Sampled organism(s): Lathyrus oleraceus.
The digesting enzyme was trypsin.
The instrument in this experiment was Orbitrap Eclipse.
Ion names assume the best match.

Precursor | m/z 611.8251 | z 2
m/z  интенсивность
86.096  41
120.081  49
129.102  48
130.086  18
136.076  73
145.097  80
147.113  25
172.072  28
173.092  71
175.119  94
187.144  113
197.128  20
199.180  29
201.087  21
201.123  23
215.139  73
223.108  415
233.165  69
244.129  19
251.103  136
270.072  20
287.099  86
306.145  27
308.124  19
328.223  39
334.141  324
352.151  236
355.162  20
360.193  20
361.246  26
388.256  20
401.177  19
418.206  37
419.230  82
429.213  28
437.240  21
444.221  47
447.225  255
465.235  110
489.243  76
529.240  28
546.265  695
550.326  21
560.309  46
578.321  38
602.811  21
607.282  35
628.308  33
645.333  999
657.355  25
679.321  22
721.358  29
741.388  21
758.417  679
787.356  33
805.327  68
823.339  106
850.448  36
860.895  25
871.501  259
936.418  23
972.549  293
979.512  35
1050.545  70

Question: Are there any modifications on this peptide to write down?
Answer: No modification to report.

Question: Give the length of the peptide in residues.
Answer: The peptide has 11 residues.

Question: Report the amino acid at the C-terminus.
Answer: The residue is arginine (R).

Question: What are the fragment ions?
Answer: {"y(1) +R": 175.119, "y(3) +NE": 418.206, "y(4) +A": 489.243, "y(5) +G": 546.265, "y(6) +V": 645.333, "y(7) +I": 758.417, "y(8) +L": 871.501, "y(9) +T": 972.549, "b(2) +SY": 251.103, "b(3) +T": 352.151, "b(4) +L": 465.235, "b(5) +I": 578.321, "y(3)-NH3": 401.177, "y(5)-NH3": 529.240, "y(6)-NH3": 628.308, "y(7)-NH3": 741.388, "b(3)-H2O": 334.141, "b(4)-H2O": 447.225, "b(5)-H2O": 560.309, "a(2)": 223.108, "a(4)": 437.240, "a(5)": 550.326, "int. TL-CO": 187.144, "int. TL-H2O": 197.128, "int. TL": 215.139, "int. TLI": 328.223, "imm. L/I": 86.096, "imm. Y": 136.076}

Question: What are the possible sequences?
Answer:
* SYTLIVGANER | very strong, 99%

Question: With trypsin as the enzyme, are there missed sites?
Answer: Zero missed sites.

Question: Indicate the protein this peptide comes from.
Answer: PsbP C-terminal domain-containing protein (KIW84_066365, A0A9D4WJD8, Pisum sativum), residues 203 to 213.

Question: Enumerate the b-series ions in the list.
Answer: b2, b3, b4 and b5.